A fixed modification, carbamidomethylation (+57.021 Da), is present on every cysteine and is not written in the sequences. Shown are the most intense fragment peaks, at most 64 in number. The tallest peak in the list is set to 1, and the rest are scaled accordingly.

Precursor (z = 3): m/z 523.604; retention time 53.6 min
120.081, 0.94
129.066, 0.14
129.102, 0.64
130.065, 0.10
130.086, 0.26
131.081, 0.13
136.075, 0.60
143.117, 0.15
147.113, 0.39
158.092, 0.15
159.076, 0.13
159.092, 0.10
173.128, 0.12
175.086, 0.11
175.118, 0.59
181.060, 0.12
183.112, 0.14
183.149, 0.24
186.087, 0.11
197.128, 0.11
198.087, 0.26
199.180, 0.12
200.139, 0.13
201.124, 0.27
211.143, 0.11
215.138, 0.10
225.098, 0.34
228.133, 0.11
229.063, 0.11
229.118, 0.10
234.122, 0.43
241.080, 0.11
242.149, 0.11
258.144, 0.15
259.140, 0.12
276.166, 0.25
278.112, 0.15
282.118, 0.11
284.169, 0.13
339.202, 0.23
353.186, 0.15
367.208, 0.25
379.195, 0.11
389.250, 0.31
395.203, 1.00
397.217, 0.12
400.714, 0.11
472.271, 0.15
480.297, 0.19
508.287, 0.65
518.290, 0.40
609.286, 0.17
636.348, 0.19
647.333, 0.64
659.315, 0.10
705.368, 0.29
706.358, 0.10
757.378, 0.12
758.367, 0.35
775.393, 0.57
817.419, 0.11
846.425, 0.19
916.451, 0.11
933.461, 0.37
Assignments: 395.203 b4, 508.287 b5, 647.333 y5, 175.118 y1, 775.393 y6, 518.290 y4, 933.461 y8, 758.367 y6-NH3, 225.098 b2, 389.250 y3, 705.368 b7-H2O, 276.166 y2, 367.208 a4, 846.425 y7, 636.348 b6, 353.186 b7-H2O^2, 258.144 internal SGL, 158.092 y1-NH3, 131.081 internal SA-CO, 159.076 internal SA, 757.378 y6-H2O, 259.140 y2-NH3, 379.195 y6-H2O^2, 282.118 b3, 197.128 internal LT-H2O, 242.149 internal LQ, 215.138 internal LT, 706.358 b7-NH3
Peptide call: HSGLLQSAQEELTR
P(correct): 0.99
Calculated monoisotopic mass: 1567.7954 Da
Bond coverage: 12 of 13
From protein: Kinesin-like protein KIF15 (Kif15, Q6P9L6)
Species: Mus musculus

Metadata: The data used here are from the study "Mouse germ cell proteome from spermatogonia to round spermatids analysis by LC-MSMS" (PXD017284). This one is from Mus musculus. Experimental condition: material: male germ cells; fraction: fraction 2. Peptides were produced with trypsin as the protease. Note that the data were acquired on Q Exactive HF with HCD fragmentation.